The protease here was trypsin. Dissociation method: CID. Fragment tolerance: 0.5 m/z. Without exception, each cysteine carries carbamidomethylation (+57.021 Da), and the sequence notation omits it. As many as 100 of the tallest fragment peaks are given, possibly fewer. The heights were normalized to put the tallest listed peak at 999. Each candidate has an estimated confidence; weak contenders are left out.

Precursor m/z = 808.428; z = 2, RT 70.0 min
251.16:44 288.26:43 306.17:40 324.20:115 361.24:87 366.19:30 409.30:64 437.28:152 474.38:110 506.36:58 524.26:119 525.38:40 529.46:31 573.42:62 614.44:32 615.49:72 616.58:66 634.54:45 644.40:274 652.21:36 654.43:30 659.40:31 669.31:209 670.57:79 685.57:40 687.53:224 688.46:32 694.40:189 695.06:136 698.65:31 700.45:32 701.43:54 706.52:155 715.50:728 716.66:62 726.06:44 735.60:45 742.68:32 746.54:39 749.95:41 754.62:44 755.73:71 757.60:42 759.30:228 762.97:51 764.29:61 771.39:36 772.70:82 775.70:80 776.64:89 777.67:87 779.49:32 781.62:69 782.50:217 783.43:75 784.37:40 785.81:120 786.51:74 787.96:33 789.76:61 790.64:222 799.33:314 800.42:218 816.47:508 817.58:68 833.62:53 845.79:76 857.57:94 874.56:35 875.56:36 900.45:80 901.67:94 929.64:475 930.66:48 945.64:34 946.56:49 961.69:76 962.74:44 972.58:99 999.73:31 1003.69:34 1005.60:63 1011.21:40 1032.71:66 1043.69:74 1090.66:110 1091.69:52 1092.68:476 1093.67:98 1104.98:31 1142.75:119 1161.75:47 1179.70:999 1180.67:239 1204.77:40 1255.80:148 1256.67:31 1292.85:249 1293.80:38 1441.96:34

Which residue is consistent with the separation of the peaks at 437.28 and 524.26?
The difference is 86.98, which corresponds to serine (S), residue mass 87.03.

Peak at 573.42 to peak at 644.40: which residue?
For a gap of 70.98, the match is alanine (A), with residue mass 71.04.

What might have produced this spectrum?
VSHLSYIGDAVIGER
P(correct): 99%

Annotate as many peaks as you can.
{"1179.70": "y11", "715.50": "y13(2+)", "816.47": "y8", "1092.68": "y10", "929.64": "y9", "799.33": "precursor-18(2+)", "644.40": "y6", "1292.85": "y12", "1180.67": "y11 13C", "759.30": "y7 or y14(2+)", "687.53": "b6", "782.50": "b7-18", "669.31": "b6-18", "706.52": "y13-18(2+)", "437.28": "b4", "1255.80": "b12", "1142.75": "b11", "524.26": "b5", "324.20": "b3", "474.38": "y4", "972.58": "b9", "1093.67": "y10 13C", "857.57": "b8", "361.24": "y3", "783.43": "b7-18 13C", "1043.69": "b10", "817.58": "y8 13C", "573.42": "y5", "506.36": "b5-18", "930.66": "y9 13C", "1161.75": "y11-18", "306.17": "b3-18", "525.38": "b5 13C", "1293.80": "y12 13C", "1441.96": "b14", "688.46": "b6 13C", "659.40": "a6", "1256.67": "b12 13C"}

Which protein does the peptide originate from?
Bifunctional protein GlmU (glmU, Q99WA4), residues 360 to 374.

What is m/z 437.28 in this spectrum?
What appears at m/z 437.28 is b4, namely the first 4 residues (VSHL), charge 1+.

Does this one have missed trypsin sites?
There are none.

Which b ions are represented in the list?
b3, b4, b5, b6, b8, b9, b10, b11, b12 and b14.